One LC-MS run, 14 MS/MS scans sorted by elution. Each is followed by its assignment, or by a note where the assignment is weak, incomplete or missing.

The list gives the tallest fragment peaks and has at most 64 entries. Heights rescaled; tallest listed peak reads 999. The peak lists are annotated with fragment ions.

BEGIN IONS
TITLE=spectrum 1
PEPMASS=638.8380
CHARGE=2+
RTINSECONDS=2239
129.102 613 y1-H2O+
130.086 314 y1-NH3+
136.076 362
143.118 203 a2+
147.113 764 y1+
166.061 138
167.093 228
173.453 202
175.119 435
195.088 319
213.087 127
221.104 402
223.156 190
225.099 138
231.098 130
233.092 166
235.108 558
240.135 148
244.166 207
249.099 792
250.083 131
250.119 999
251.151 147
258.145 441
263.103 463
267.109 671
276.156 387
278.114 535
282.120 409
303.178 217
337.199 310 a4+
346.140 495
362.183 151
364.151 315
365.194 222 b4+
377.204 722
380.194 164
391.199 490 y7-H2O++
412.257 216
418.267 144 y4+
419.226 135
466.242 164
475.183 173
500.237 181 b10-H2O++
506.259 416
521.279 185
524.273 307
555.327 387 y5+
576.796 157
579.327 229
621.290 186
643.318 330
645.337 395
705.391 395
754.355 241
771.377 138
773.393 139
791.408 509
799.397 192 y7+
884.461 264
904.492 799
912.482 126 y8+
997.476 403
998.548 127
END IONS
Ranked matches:
1. GLGHIEN[Deamidated]HGTIK, 80%
Neutral mass: 1275.661 Da

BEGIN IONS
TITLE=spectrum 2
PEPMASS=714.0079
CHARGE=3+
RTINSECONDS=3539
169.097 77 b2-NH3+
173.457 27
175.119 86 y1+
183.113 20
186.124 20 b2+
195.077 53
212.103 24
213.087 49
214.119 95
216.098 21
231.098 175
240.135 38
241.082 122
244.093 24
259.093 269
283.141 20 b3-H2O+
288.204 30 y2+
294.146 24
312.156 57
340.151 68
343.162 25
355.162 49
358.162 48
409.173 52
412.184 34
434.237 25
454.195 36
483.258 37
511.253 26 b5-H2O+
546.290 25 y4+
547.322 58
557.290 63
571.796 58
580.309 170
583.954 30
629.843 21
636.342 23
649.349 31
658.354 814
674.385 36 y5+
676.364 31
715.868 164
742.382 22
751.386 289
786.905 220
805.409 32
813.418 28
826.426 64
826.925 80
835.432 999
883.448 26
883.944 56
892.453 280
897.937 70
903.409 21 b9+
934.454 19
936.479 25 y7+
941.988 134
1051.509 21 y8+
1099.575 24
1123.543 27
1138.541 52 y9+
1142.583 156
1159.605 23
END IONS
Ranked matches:
1. KGDVEN[Deamidated]GTTVSDFDKEEIR, 80%
Neutral mass: 2139.002 Da

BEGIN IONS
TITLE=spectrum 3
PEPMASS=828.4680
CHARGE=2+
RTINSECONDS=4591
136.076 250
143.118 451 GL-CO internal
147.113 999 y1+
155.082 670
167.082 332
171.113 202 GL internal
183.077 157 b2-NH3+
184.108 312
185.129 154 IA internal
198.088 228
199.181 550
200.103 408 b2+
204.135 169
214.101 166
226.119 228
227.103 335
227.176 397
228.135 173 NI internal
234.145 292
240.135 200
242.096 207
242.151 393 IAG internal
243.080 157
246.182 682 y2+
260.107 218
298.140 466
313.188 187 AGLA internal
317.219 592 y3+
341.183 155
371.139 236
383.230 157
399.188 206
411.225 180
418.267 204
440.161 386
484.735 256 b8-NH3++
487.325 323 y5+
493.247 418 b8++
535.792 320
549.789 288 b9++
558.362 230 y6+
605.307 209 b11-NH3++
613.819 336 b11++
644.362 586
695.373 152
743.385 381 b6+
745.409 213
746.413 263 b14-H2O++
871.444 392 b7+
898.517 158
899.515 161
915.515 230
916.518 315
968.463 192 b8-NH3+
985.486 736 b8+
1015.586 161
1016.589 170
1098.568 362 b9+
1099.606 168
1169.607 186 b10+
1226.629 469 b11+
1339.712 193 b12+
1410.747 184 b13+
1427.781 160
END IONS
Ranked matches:
1. AQTNK[Methyl]WQNIAGLAVK, 85%
Monoisotopic mass: 1654.9155 Da
Cleavages seen: 10 of 14
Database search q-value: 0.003
Neutral mass: 1654.921 Da
Order not shown by the fragments: A1-Q2, T3-W6

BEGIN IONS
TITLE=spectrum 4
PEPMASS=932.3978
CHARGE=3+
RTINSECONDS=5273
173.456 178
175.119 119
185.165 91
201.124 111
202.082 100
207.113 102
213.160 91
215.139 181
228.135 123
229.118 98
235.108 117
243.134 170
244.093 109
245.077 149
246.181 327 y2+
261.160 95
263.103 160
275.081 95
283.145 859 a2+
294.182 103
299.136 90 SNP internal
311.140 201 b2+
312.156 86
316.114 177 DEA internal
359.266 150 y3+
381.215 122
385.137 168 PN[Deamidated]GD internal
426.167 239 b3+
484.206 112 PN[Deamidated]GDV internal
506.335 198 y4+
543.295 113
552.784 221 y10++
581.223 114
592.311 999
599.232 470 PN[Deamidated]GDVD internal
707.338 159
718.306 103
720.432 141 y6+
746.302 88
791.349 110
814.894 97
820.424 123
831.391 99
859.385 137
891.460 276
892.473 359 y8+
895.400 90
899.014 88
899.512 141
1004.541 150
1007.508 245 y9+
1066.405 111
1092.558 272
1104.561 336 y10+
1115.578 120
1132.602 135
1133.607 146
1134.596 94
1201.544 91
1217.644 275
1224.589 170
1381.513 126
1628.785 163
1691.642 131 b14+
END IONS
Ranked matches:
1. YFDEAC[Carbamidomethyl]DFRDGNSNPN[Deamidated]GDVDFIVK, 90%
Monoisotopic mass: 2794.1817 Da
Cleavages seen: 9 of 23
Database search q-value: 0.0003
Neutral mass: 2794.172 Da
Order not shown by the fragments: Y1-F2, E4-N14, G17-D18, V19-D20, V23-K24

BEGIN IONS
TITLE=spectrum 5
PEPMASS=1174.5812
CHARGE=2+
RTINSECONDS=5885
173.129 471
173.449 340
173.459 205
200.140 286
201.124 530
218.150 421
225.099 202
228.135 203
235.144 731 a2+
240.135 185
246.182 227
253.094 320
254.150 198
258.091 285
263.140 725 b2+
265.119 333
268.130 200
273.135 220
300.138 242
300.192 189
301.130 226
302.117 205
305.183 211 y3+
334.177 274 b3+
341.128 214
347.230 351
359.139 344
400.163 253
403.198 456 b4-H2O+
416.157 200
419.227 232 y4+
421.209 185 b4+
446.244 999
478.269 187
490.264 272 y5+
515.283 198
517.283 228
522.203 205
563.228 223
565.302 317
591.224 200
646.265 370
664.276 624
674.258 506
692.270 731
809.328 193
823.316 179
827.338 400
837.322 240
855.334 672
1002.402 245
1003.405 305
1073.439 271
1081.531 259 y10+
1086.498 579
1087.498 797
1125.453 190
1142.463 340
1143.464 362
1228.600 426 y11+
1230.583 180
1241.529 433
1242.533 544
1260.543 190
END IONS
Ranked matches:
1. YVASIC[Carbamidomethyl]GGPTIFSYNNLANGTK via the M+1 peak, 90%
Monoisotopic mass: 2346.1314 Da
Cleavages seen: 8 of 21
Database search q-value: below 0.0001
Neutral mass: 2347.148 Da (M+1 peak)
Order not shown by the fragments: Y1-V2, I5-I11, S13-L17, G20-K22

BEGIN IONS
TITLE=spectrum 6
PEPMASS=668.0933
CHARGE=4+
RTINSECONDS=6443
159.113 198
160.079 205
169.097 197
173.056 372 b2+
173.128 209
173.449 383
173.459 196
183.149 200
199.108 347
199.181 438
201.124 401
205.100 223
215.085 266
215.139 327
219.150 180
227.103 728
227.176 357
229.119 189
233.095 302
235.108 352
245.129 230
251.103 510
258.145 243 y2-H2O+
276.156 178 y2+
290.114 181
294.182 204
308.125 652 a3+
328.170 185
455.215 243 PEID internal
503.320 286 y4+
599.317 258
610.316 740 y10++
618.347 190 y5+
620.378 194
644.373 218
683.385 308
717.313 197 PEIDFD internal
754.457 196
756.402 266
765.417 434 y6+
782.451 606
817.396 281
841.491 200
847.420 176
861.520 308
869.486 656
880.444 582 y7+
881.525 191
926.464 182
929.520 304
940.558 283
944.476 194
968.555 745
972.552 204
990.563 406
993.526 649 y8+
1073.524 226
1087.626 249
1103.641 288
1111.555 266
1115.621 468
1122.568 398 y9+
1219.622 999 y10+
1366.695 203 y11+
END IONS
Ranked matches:
1. GN[Deamidated]YSVGLRDQLVFPEIDFDKVEK, 90%
Monoisotopic mass: 2668.3384 Da
Cleavages seen: 10 of 22
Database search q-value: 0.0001
Neutral mass: 2668.344 Da
Order not shown by the fragments: G1-N2, Y3-V12, K20-V21, E22-K23

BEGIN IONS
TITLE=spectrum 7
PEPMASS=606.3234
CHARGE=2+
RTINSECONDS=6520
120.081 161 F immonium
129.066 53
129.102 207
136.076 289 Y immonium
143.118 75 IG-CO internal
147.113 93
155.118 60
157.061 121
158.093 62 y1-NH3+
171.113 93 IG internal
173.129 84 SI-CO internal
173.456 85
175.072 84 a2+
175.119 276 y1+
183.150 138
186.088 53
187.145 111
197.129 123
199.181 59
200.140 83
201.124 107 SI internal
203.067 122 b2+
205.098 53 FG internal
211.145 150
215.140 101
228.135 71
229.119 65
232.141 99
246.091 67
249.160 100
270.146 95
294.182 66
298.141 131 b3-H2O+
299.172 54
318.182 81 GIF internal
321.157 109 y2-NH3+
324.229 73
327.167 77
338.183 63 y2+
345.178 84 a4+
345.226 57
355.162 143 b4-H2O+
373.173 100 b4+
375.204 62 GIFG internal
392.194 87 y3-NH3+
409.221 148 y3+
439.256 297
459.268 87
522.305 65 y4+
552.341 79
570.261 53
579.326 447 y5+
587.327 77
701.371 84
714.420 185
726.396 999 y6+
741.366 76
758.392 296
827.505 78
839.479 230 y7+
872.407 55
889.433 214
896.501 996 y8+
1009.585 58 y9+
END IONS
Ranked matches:
1. N[Deamidated]SIGIFGIAYR, 98%
Monoisotopic mass: 1210.6346 Da
Cleavages seen: 9 of 10
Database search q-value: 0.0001
Neutral mass: 1210.632 Da
Order not shown by the fragments: N1-S2

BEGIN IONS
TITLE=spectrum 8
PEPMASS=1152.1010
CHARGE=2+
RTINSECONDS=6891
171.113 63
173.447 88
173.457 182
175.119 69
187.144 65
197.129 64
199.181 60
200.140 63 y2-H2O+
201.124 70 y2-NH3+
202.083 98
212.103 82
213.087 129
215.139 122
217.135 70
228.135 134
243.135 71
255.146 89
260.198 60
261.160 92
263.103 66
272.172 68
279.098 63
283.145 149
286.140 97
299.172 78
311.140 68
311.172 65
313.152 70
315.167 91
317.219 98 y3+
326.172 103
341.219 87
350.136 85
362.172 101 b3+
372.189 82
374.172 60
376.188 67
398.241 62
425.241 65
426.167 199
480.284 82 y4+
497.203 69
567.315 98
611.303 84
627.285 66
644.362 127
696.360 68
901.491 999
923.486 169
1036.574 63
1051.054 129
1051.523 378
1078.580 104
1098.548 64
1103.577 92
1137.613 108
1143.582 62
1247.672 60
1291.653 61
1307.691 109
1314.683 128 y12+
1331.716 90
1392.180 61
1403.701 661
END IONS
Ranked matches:
1. VDFLLDWVPNTNHTGLYVAK via the M+1 peak, 80%
Neutral mass: 2302.187 Da (M+1 peak)

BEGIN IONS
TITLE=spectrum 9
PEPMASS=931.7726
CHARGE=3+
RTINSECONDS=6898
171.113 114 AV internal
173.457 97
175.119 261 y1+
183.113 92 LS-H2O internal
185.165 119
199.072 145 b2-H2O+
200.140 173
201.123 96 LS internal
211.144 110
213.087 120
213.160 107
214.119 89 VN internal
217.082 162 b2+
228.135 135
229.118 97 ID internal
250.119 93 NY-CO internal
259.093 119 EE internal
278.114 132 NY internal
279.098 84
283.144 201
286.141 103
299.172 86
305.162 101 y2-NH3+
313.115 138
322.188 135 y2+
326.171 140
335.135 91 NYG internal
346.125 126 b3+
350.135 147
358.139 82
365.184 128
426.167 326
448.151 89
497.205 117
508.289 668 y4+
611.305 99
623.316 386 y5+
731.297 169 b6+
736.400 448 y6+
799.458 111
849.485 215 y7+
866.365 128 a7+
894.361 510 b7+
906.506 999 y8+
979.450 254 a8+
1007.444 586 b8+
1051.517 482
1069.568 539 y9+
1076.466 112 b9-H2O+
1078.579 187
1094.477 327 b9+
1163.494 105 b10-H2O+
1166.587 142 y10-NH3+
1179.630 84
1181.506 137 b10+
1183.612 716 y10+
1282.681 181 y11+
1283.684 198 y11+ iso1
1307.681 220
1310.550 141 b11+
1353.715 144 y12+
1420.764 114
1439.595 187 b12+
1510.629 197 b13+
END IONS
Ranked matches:
1. DTERDNYLSSEEAVNYGLIDSVFR via the M+1 peak, 99%
Monoisotopic mass: 2791.2937 Da
Cleavages seen: 19 of 23
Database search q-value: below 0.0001
Neutral mass: 2792.296 Da (M+1 peak)
Order not shown by the fragments: D1-T2, R4-N6, S21-V22

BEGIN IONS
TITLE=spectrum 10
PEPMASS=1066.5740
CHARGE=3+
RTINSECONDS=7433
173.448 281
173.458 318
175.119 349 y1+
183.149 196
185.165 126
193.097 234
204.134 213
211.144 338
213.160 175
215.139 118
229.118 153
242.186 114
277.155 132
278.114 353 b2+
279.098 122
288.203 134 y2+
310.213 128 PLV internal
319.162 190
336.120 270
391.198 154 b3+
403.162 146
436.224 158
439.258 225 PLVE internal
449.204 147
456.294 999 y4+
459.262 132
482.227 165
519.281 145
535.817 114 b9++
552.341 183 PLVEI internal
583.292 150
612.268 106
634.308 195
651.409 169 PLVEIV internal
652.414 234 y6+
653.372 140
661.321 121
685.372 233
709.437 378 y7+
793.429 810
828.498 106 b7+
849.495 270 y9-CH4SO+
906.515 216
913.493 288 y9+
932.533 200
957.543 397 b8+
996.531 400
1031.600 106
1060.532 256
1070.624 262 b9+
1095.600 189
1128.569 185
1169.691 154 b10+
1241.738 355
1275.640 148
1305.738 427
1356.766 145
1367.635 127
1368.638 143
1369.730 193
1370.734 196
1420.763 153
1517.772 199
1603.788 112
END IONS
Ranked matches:
1. YNLKPLVEIVATGTGGVDPLIMGM[Oxidation]GPVPAIR via the M+3 peak, 85%
Monoisotopic mass: 3193.7243 Da
Cleavages seen: 12 of 30
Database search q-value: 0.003
Neutral mass: 3196.700 Da (M+3 peak)
Order not shown by the fragments: Y1-N2, K4-V7, A11-M22, G23-M24, P26-V27, P28-A29

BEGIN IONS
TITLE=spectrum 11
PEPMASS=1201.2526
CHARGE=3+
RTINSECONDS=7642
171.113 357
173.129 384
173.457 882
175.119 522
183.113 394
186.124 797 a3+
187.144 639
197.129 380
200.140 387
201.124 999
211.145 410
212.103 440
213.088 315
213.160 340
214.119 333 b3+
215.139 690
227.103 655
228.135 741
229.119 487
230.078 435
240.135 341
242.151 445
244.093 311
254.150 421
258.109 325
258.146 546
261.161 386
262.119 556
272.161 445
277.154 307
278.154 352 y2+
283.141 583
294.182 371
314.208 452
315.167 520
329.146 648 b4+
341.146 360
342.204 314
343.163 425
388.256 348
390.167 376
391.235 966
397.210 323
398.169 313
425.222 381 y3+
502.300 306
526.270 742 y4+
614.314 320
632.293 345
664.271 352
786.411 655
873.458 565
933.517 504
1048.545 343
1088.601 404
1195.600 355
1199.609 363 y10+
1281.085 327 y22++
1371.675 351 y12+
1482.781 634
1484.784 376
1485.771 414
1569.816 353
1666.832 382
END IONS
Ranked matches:
1. VGGDLSALIVNPNADEHIYSYGDGNEIFITFMK via the M+2 peak, 85%
2. VGGDLSALIVN[Deamidated]PNADEHIYSYGDGNEIFITFMK via the M+1 peak, 5%
Monoisotopic mass: 3598.7290 Da
Cleavages seen: 8 of 32
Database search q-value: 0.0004
Neutral mass: 3600.736 Da (M+2 peak)
Order not shown by the fragments: V1-G3, L5-N11, P12-Y21, G22-D23, G24-I29, M32-K33

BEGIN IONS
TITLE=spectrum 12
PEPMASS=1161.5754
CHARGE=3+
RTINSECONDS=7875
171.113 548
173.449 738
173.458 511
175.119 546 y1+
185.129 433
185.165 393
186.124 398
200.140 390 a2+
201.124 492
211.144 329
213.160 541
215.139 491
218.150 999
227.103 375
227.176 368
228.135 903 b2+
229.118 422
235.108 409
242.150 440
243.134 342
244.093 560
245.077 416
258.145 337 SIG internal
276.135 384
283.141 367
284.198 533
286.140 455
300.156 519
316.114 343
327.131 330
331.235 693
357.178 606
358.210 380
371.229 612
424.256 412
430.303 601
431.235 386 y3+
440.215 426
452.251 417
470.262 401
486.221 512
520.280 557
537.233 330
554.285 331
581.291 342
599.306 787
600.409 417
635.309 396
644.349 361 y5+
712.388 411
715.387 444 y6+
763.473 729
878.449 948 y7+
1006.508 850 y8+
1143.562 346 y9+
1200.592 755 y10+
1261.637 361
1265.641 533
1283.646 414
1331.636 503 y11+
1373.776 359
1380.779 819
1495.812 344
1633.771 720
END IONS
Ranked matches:
1. LNSIGKNEQTLLTQAYDEMMGHQYANVQQR via the M+2 peak, 70%
2. LNSIGKN[Deamidated]EQTLLTQAYDEMMGHQYANVQQR via the M+1 peak, 5%
3. LN[Deamidated]SIGKNEQTLLTQAYDEMMGHQYANVQQR via the M+1 peak, 5%
Neutral mass: 3481.704 Da (M+2 peak)

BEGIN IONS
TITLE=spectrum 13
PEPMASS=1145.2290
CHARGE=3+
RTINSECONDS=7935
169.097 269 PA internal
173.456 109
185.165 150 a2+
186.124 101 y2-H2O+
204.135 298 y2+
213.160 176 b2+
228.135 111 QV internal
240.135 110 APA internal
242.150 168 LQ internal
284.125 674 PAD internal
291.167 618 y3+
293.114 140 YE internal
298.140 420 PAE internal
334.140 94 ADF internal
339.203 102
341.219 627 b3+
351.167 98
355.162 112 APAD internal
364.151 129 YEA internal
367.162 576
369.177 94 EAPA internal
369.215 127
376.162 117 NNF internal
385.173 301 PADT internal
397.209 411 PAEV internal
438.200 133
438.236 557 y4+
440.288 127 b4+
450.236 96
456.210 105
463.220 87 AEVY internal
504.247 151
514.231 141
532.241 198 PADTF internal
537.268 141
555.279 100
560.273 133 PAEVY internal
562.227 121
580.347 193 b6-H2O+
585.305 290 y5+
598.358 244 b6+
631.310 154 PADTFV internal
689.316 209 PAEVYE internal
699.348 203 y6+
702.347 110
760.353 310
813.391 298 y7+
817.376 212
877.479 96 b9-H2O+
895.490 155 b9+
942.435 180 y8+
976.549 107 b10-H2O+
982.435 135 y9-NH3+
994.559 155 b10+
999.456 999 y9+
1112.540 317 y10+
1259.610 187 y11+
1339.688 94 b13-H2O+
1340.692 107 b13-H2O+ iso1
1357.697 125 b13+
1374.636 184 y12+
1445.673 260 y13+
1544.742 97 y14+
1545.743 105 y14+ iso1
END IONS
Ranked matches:
1. VLQVGTPAEVYEAPADTFVADFLGENNFFSGK via the M+1 peak, 99%
Monoisotopic mass: 3431.6562 Da
Cleavages seen: 20 of 31
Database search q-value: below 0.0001
Neutral mass: 3432.665 Da (M+1 peak)
Order not shown by the fragments: V1-L2, G5-T6, P7-E9, Y11-A13, P14-F18, G31-K32

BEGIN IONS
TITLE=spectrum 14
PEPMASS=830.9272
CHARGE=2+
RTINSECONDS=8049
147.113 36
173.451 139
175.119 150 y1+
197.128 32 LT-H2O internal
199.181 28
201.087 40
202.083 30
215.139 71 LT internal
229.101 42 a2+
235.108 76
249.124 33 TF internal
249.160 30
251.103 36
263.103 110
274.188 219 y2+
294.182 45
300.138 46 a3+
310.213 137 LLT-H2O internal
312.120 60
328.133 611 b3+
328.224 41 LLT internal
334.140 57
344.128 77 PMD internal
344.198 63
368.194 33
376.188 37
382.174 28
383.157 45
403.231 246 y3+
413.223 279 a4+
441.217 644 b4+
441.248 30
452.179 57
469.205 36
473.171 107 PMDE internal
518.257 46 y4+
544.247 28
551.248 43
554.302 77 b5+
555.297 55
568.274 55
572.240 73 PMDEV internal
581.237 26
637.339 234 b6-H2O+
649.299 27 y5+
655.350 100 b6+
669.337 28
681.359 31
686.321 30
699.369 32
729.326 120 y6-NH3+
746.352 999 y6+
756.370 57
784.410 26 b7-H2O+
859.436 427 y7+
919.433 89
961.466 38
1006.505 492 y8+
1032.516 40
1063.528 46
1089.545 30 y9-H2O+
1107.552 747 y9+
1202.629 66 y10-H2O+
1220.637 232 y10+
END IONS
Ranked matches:
1. C[Pyro-carbamidomethyl]LALLTFLPMDEVR, 70%
Neutral mass: 1659.840 Da

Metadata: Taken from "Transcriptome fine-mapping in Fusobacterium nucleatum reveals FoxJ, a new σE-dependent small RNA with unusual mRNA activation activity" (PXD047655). The sample originates from Fusobacterium nucleatum subsp. nucleatum ATCC 23726. Recorded for this sample: strain: ATCC 23726; material: cells; genome: NZ_CP028109.1. Protein cleavage by trypsin. Run on Orbitrap Fusion, fragmented with HCD.